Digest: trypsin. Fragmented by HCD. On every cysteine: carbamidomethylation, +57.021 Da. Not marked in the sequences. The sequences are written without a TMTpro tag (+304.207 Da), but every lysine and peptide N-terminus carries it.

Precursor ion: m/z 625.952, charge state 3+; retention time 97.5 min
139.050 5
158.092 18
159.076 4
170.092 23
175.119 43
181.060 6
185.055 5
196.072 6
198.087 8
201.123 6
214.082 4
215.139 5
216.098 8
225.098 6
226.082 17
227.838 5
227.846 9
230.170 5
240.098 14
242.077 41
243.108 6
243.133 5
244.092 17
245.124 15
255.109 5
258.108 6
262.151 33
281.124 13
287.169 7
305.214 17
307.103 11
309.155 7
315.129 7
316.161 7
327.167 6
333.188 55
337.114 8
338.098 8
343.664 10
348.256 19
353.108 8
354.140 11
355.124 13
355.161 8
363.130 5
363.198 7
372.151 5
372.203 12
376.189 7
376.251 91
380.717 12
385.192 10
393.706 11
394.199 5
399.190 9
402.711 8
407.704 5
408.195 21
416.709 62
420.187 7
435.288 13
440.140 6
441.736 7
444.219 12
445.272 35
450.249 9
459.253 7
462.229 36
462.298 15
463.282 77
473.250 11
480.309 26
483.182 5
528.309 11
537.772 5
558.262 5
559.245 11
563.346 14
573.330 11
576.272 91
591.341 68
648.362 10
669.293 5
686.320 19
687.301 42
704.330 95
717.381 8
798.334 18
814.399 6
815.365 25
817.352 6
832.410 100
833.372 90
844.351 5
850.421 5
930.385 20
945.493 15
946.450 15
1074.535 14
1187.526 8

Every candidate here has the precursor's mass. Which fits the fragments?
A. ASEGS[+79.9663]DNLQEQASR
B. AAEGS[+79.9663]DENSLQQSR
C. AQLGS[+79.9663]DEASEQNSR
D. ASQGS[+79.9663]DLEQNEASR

(D)
Matches among the b and y ions: 7 for A, 4 for B, 4 for C and 14 for D.

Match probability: 99%
Annotated peaks: y1 175.119, y2 262.151, y3 333.188, y4 462.229, y5 576.272, y6 704.330, y7 833.372, y8 946.450, b1 376.251, b2 463.282, b3 591.341, b4 648.362, b5 815.365, b6 930.385, y1-NH3 158.092, y2-NH3 245.124, y3-NH3 316.161, y4-H2O 444.219, y5-H2O 558.262, y5-NH3 559.245, y6-H2O 686.320, y6-NH3 687.301, y6-H2O^2 343.664, y11-H3PO4 1187.526, b2-H2O 445.272, b3-H2O 573.330, b5-H3PO4 717.381, b5-NH3 798.334, b6-H3PO4 832.410, b7-H3PO4 945.493, b8-H3PO4 1074.535, a1 348.256, a2 435.288, a3 563.346, internal-AS 159.076, internal-SQ-H2O 198.087, internal-LE-CO 215.139, internal-SQ 216.098, internal-NE-H2O 226.082, internal-EQ-H2O 240.098, internal-QN 243.108, internal-LE 243.133, internal-NE 244.092, internal-EQ 258.108, internal-NEA 315.129, internal-EQN-H2O 354.140, internal-EQN 372.151, tag ion 305.214